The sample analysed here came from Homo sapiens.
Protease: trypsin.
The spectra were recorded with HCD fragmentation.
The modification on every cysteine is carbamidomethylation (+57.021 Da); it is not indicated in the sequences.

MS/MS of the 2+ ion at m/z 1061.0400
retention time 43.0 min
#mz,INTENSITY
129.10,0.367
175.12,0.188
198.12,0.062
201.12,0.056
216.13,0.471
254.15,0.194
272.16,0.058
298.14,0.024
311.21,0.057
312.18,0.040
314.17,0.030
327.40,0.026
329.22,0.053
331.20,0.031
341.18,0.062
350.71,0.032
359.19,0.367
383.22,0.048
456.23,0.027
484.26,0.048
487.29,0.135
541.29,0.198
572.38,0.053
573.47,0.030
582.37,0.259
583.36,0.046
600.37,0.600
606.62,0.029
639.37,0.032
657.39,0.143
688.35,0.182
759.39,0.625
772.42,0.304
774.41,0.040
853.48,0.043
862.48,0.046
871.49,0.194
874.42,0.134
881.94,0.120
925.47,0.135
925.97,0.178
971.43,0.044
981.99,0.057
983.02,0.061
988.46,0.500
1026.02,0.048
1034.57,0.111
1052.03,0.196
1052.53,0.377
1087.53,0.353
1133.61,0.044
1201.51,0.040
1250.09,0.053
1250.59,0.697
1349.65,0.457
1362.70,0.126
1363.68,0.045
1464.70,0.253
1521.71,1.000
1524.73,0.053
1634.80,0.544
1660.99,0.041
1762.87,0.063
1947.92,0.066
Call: ASLSKLGDVYVNDAFGTAHR 99%
Modifications: none; Calculated monoisotopic mass: 2120.0651 Da; Precursor mass error: +0.2 ppm; Share of listed intensity explained: 90%; Neutral mass: 2120.065 Da
What each peak is: 1521.71 -> y14 | 1250.59 -> y11 | 759.39 -> y7 | 600.37 -> b6 | 1634.80 -> y15 | 988.46 -> y9 | 216.13 -> int. SK | 1349.65 -> y12 | 1052.53 -> parent-NH3^2+ | 359.19 -> b4 | 1087.53 -> y10 | 772.42 -> b8 | 582.37 -> b6-H2O | 1464.70 -> y13 | 541.29 -> y5 | 1052.03 -> parent-H2O^2+ | 871.49 -> b9 | 254.15 -> b3-H2O | 175.12 -> y1 | 688.35 -> y6 | 925.97 -> y17^2+ iso1 | 657.39 -> b7 | 487.29 -> b5 | 925.47 -> y17^2+ | 874.42 -> y8 | 1362.70 -> b13 | 881.94 -> y16^2+ | 1034.57 -> b10 | 1762.87 -> y16 | 198.12 -> int. SK-H2O | 341.18 -> b4-H2O | 272.16 -> b3 | 981.99 -> y18^2+ | 311.21 -> int. LSK-H2O | 201.12 -> int. SL | 572.38 -> a6 | 329.22 -> int. LSK | 484.26 -> y4 | 383.22 -> y3 | 971.43 -> y9-NH3 | 1133.61 -> b11 | 853.48 -> b9-H2O | 312.18 -> y2 | 639.37 -> b7-H2O | 331.20 -> a4